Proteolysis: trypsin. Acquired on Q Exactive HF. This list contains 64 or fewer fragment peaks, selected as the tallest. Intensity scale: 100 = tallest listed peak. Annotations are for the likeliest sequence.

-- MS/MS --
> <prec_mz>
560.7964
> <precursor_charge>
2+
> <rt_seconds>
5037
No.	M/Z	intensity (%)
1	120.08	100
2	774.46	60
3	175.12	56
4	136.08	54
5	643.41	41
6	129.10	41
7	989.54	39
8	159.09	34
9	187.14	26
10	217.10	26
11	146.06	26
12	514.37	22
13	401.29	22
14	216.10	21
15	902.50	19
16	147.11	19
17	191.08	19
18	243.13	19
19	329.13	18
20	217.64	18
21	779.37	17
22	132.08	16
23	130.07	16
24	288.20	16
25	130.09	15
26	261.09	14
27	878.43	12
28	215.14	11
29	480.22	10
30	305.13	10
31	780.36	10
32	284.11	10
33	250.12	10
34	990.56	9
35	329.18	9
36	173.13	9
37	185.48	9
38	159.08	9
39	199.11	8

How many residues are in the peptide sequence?
Peptide length = 9 residues.

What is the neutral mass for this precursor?
The neutral mass is 1119.578 Da, from (m/z − 1.00728) × 2.

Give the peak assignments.
y1 at 175.12 | a2 at 191.08 | y2 at 288.20 | b3-H2O at 329.13 | y3 at 401.29 | y4 at 514.37 | y5 at 643.41 | y6 at 774.46 | y7 at 902.50 | y8 at 989.54

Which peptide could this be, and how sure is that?
MSQMELILR, probability 99%

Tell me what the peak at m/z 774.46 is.
m/z 774.46 is assigned as y6, that is, the last 6 residues (MELILR), charge 1+.

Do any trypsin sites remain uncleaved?
No.

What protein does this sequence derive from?
Acetyl-CoA carboxylase (CUT6, A0A9P8NP38), residues 1035 to 1043.